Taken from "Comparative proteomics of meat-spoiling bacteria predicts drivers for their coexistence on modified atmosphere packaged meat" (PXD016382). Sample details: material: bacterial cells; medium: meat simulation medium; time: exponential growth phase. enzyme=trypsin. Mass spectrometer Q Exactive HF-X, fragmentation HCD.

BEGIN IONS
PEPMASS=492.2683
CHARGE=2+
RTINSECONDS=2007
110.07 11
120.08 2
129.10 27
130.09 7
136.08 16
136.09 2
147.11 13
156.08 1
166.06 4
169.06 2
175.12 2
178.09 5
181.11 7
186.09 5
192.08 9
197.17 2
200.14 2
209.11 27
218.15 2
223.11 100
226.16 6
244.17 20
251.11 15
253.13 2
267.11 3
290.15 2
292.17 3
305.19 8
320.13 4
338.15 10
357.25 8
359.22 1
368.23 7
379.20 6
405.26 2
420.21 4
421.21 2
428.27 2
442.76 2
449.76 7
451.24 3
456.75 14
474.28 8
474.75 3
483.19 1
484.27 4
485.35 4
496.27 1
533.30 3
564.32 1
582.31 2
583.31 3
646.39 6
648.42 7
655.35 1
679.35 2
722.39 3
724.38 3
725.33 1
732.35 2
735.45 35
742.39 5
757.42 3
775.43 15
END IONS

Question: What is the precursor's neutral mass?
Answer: The expression (m/z − 1.00728) × 2 evaluates to 982.522 Da.

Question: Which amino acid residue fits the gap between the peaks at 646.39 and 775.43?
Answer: The spacing comes out at 129.04. That corresponds to glutamate (E), residue mass 129.04.

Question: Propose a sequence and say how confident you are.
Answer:
* AHELIDSAK (confidence 99%)

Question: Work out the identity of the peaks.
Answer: immonium H (110.07), y(1)-H2O (129.10), y(1)-NH3 (130.09), y(1) (147.11), a(2) (181.11), y(2)-H2O (200.14), b(2) (209.11), y(2) (218.15), y(3) (305.19), b(3) (338.15), y(4) (420.21), b(4) (451.24), y(8)^2+ (456.75), y(5) (533.30), b(5) (564.32), y(6) (646.39), b(6) (679.35), y(7)-H2O (757.42), y(7) (775.43)

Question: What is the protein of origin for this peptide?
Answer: ATP synthase subunit b (atpF, A0A2X0QP91, Brochothrix thermosphacta), residues 84 to 92.

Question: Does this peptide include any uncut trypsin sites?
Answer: There are none.